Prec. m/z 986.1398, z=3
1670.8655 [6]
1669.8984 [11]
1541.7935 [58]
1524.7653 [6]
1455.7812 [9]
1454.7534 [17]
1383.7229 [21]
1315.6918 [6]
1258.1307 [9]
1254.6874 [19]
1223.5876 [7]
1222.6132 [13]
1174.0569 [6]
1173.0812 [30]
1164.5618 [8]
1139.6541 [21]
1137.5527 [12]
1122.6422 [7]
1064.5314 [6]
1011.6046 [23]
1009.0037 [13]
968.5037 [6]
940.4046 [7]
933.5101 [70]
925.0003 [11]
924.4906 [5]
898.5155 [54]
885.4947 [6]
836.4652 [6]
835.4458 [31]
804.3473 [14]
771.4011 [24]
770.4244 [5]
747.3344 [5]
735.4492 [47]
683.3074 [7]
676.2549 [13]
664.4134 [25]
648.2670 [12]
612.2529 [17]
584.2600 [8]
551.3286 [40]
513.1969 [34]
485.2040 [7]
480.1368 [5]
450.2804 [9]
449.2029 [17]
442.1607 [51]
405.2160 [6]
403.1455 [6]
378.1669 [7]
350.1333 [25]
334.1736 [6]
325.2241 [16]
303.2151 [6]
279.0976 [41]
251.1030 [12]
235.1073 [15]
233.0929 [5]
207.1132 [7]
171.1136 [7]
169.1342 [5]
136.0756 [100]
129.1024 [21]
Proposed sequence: YDYAVAEQC[+47.9847]PVKSAEDQLYAITFRK 0.90
PTMs: trioxidation on C9 | Monoisotopic mass: 2955.3960 Da | Precursor error: +0.5 ppm | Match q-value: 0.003 | Protein: Cytochrome b-c1 complex subunit 2, mitochondrial (QCR2, P07257) | Position in protein: 129-153 | Precursor neutral mass: 2955.398 Da
Fragment assignments:
- y2, 303.2151
- y3, 450.2804
- y4, 551.3286
- y5, 664.4134
- y6, 735.4492
- y7, 898.5155
- y8, 1011.6046
- y9, 1139.6541
- y10, 1254.6874
- y11, 1383.7229
- y12, 1454.7534
- y13, 1541.7935
- y13++, 771.4011
- y14, 1669.8984
- y14++, 835.4458
- y16++, 933.5101
- y17++, 1009.0037
- y19++, 1137.5527
- y20++, 1173.0812
- y21++, 1222.6132
- y22++, 1258.1307
- b2, 279.0976
- b3, 442.1607
- b4, 513.1969
- b6, 683.3074
- b8, 940.4046
- y1-H2O, 129.1024
- y9-NH3, 1122.6422
- y13-NH3, 1524.7653
- y16-H2O++, 924.4906
- y16-NH3++, 925.0003
- y18-NH3++, 1064.5314
- y20-NH3++, 1164.5618
- a2, 251.1030
- a4, 485.2040
- int AV, 171.1136
- int YA-CO, 207.1132
- int YA, 235.1073
- int PVK, 325.2241
- int YAV, 334.1736
- int DYA, 350.1333
- int SAED, 403.1455
- int QLY, 405.2160
- int DYAV, 449.2029
- int AEQC[+47.9847], 480.1368
- immonium Y, 136.0756

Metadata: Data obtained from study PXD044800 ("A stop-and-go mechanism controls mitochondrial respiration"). Species: Saccharomyces cerevisiae. Conditions of this sample: material: mitochondria. The digest was prepared with trypsin. The mass spectrometer was Orbitrap Exploris 480.